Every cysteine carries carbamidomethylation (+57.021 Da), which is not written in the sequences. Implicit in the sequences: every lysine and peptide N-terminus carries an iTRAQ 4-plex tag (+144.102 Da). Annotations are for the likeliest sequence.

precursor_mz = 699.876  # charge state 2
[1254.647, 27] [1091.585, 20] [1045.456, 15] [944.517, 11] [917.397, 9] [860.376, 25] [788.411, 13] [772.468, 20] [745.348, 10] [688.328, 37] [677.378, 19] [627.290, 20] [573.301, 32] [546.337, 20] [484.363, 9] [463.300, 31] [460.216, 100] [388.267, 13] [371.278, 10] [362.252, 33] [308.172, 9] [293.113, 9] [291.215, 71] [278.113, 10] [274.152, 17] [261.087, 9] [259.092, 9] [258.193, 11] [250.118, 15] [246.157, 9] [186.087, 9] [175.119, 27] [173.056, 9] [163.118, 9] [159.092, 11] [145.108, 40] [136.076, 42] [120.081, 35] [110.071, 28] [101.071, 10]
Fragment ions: 101.07 is imm(Q); 120.08 is imm(F); 136.08 is imm(Y); 145.11 is intact tag; 175.12 is y1; 308.17 is b1; 627.29 is b4; 772.47 is y7; 944.52 is y9; 1091.59 is y10
Best candidate: YFGDIISVGQR
Probability: 90%
PTMs: only the fixed ones
Formula: C61[13C]3H99N16[15N]O18
Monoisotopic mass: 1397.7425 Da
Intensity explained: 27%
Bond coverage: 4 of 10
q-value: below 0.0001
Precursor neutral mass: 1397.737 Da

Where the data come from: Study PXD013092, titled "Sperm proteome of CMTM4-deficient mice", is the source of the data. Source organism: Mus musculus. Sample details: material: sperm; itraq mix: Cmtm4 knockout and wild type. The digesting enzyme was trypsin. Mass spectrometer: Q Exactive.